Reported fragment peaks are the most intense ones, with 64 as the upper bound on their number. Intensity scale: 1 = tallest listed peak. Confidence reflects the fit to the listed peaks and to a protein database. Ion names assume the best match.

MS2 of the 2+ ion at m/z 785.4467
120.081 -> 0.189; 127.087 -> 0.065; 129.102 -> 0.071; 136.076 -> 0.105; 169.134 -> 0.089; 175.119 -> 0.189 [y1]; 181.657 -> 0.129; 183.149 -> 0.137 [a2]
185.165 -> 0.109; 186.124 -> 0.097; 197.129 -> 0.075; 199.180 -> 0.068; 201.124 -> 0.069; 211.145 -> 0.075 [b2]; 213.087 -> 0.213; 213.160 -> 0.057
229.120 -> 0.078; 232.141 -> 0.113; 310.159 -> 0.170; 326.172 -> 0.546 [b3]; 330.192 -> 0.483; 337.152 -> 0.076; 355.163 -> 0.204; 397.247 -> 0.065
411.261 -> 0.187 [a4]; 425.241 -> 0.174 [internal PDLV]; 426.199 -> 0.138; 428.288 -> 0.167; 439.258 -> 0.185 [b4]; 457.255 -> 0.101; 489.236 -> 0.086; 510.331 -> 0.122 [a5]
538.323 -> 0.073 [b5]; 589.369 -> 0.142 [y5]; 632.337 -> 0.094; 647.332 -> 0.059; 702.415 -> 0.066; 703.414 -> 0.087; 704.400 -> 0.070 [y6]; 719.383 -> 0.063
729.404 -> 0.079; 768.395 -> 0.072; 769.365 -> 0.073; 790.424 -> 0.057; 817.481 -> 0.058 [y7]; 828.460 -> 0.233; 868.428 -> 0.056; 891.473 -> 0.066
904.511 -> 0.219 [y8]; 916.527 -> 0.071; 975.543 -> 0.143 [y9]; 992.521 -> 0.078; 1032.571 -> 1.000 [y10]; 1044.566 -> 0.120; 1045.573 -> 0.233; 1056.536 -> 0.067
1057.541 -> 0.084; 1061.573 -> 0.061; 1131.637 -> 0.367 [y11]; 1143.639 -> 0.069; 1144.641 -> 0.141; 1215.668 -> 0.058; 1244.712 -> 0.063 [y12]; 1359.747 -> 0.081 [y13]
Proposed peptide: LPDLVGASLDSLLTR
Match confidence: 0.99
Theoretical neutral mass: 1568.8774 Da; Backbone bonds with an ion: 10 of 14; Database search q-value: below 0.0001; Protein's organism: Mycobacterium tuberculosis; Order taken from the database: L1-P2, S11-T14

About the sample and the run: Sampled organism(s): Mycobacterium tuberculosis H37Rv. Proteins were digested with trypsin. MS instrument: Orbitrap Eclipse.